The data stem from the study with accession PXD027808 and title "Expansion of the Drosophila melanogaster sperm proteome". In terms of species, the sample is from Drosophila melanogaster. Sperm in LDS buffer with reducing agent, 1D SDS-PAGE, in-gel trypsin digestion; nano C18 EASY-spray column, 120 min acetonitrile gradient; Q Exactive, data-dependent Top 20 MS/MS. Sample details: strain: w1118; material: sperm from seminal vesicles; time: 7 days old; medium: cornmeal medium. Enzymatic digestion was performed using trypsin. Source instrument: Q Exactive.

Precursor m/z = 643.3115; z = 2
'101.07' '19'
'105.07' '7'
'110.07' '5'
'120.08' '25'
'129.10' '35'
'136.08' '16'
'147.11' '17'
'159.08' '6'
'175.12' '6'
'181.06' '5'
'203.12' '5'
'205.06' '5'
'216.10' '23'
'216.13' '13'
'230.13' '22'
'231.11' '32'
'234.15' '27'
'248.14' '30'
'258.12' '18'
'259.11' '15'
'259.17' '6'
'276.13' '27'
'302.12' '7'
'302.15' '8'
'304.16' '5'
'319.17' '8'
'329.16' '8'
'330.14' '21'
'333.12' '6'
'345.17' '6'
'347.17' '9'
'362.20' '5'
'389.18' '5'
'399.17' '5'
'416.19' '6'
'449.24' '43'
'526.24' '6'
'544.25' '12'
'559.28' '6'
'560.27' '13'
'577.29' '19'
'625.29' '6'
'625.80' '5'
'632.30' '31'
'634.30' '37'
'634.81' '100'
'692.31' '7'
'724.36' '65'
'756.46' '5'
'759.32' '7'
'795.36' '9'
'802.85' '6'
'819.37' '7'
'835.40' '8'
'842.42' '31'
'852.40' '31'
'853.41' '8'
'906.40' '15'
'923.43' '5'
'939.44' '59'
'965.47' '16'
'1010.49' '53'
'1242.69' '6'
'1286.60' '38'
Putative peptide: QFASQFQSQSK
Probability: 99%
Error: -1.1 ppm | Intensity explained: 68% | Cleavages seen: 8 of 10 | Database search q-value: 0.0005 | Protein match: Accessory gland protein Acp36DE (Acp36DE, Q9V3R1) | Residues: 384-394 | Precursor neutral mass: 1284.608 Da
Assignments: 101.07 = a1, 120.08 = immonium F, 129.10 = y1-H2O, 147.11 = y1, 159.08 = internal AS, 216.10 = internal SQ, 216.13 = y2-H2O, 234.15 = y2, 248.14 = a2, 258.12 = b2-H2O, 259.11 = b2-NH3, 276.13 = b2, 319.17 = a3, 329.16 = b3-H2O, 330.14 = b3-NH3, 345.17 = y3-NH3, 347.17 = b3, 362.20 = y3, 416.19 = b4-H2O, 449.24 = y4, 544.25 = b5-H2O, 559.28 = y5-H2O, 560.27 = y5-NH3, 577.29 = y5, 634.30 = precursor-H2O++, 634.81 = precursor-NH3++, 692.31 = b6-NH3, 724.36 = y6, 819.37 = b7-H2O, 835.40 = y7-NH3, 906.40 = b8-H2O, 939.44 = y8, 1010.49 = y9